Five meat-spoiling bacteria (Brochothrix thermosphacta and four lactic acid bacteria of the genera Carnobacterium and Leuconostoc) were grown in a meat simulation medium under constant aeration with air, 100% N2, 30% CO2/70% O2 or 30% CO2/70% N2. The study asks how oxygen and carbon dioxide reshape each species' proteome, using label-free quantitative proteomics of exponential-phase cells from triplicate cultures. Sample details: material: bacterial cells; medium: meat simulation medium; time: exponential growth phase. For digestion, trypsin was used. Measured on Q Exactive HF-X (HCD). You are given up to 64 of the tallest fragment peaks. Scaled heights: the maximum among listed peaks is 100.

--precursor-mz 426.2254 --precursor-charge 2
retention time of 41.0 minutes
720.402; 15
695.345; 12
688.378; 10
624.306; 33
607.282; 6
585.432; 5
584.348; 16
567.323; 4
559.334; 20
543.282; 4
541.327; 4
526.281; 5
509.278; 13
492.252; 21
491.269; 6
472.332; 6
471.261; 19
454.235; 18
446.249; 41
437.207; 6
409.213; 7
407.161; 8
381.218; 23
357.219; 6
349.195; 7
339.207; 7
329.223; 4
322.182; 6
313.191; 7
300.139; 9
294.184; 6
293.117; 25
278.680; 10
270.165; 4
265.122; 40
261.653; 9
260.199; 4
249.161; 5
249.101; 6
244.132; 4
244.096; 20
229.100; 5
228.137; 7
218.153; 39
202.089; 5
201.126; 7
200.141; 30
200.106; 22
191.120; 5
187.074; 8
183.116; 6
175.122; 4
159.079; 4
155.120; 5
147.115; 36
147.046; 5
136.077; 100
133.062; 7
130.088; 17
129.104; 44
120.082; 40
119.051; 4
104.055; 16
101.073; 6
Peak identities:
- y(1), 147.115
- y(2), 218.153
- y(3), 349.195
- y(4), 446.249
- y(5), 559.334
- y(6), 688.378
- b(2), 293.117
- y(1)-H2O, 129.104
- y(1)-NH3, 130.088
- y(2)-H2O, 200.141
- y(2)-NH3, 201.126
- a(2), 265.122
- internal PMA, 300.139
- immonium M, 104.055
- immonium Y, 136.077
Peptide matches: {"YELPMAK": 0.99}
Chemical formula: C39H62N8O11S; Calculated mass: 850.4259 Da; Precursor error: +12.2 ppm; Bonds covered: 6 of 6; Neutral mass: 850.436 Da; Order not fixed by the main ion series: none
Likely interfering peptide: NLKDIADQYAK (3+, m/z 426.90): b(2) 228.137, y(3) 381.218, b(4) 471.261, y(4) 509.278, b(5) 584.348, y(5) 624.306, y(6) 695.345